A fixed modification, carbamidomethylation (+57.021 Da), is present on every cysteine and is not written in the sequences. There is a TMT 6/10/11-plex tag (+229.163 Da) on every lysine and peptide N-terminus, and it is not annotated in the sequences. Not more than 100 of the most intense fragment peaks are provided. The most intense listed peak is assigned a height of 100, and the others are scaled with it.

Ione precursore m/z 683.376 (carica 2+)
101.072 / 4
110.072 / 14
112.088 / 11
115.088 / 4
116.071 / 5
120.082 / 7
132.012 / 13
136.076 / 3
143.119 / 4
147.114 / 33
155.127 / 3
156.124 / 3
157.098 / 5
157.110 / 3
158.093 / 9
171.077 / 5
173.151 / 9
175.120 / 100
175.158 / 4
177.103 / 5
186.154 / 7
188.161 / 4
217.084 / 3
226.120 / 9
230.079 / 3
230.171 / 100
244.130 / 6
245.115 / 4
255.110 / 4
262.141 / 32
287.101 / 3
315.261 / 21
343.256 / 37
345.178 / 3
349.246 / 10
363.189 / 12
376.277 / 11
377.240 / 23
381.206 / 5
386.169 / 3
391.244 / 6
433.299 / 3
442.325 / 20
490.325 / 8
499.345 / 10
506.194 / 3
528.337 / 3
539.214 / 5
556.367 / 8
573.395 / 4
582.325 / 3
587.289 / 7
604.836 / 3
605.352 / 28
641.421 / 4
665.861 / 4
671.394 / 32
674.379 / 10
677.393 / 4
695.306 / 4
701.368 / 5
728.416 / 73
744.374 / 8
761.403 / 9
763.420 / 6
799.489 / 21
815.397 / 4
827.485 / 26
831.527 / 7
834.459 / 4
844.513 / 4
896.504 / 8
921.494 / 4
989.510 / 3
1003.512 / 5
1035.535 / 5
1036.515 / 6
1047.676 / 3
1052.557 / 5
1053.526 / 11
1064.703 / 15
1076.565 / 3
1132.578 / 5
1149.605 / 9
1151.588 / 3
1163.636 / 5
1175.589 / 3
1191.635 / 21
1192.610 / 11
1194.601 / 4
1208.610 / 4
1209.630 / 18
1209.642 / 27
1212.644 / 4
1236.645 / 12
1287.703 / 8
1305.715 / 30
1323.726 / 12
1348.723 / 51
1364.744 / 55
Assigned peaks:
175.120,y1
761.403,y7
381.206,y7(2+)
989.510,y9
377.240,b1
490.325,b2
605.352,b3
763.420,b5
834.459,b6
921.494,b7
1035.535,b8
1191.635,b9
157.110,y1-H2O
158.093,y1-NH3
744.374,y7-NH3
349.246,a1
1163.636,a9
674.379,precursor-H2O(2+)
112.088,imm(R-NH3)
120.082,imm(F)
230.171,intact tag
Candidates:
* FIDASASNRR (99%)
Formula: C55[13C]4H97N18[15N]O18
Calculated mass: 1364.7364 Da
Share of listed intensity explained: 31%
Bond coverage: 8 of 9
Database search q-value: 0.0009
Protein: ABC-type transporter, periplasmic component: NitT family (H16_A0359, Q0KER1)
Taxon: Cupriavidus necator
Neutral mass: 1364.737 Da

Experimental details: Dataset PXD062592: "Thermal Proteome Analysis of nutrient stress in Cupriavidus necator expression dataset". Sample origin: Cupriavidus necator H16. Experimental condition: strain: H16; material: cells. Cleaved with trypsin. The measurements were made on Q Exactive. Peaks come from MaxQuant's processed lists, in which most multiply charged fragments are given as 1+.